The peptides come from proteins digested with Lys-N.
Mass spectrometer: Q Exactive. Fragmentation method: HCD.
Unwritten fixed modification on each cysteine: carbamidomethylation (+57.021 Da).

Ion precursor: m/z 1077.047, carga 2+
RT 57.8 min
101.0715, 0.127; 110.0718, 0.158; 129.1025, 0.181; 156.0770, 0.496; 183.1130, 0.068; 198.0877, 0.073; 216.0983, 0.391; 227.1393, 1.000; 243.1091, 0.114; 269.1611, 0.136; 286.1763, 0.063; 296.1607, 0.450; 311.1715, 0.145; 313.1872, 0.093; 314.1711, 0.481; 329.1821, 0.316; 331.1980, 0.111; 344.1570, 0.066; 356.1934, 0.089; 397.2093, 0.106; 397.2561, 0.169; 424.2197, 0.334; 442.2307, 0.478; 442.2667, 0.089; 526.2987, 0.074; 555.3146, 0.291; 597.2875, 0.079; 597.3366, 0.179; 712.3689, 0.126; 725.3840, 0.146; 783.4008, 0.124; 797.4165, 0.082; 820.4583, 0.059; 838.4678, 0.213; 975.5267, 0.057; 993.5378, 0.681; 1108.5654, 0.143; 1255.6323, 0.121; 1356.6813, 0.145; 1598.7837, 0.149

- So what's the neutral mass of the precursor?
  In daltons, 2152.079, from (m/z − 1.00728) × 2.

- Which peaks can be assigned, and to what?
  {"y1": 156.0770, "y2": 269.1611, "y3": 397.2561, "y4": 526.2987, "y5": 597.3366, "y6": 712.3689, "y7": 783.4008, "y9": 993.5378, "y10": 1108.5654, "y11": 1255.6323, "y12": 1356.6813, "y14": 1598.7837, "b2": 227.1393, "b3": 314.1711, "b4": 442.2307, "b5": 555.3146, "b7": 797.4165, "y9-H2O": 975.5267, "b3-H2O": 296.1607, "b4-H2O": 424.2197, "a3": 286.1763, "internal SQ-H2O": 198.0877, "internal SQ": 216.0983, "internal NQ": 243.1091, "internal LSQ-H2O": 311.1715, "internal LSQ": 329.1821, "internal NQT": 344.1570, "internal QIN": 356.1934, "internal DPLA": 397.2093, "internal LSQI": 442.2667, "internal PLADAE": 597.2875, "imm(Q)": 101.0715, "imm(H)": 110.0718}

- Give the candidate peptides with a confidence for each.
  #1 (ac)-ALSQINQTFDPLADAEKLH [99%]

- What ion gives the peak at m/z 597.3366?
  mz=597.3366; ion=y5; description=the last 5 residues (AEKLH), charge 1+